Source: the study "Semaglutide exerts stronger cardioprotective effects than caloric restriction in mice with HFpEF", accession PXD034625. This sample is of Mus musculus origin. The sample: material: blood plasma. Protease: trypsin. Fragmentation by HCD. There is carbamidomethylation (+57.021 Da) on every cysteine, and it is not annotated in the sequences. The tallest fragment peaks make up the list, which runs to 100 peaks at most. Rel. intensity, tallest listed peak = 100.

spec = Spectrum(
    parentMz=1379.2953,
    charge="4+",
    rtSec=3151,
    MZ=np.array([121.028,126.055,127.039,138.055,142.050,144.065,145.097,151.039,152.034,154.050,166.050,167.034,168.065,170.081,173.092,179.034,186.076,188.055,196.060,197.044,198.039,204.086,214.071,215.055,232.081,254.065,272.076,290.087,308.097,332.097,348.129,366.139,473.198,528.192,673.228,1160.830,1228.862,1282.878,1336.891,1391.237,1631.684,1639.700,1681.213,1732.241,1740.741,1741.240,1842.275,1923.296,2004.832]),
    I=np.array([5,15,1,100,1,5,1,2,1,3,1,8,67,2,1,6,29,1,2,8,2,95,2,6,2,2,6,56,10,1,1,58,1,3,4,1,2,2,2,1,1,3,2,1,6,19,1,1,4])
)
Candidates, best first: no confident match
Measured neutral mass: 5513.152 Da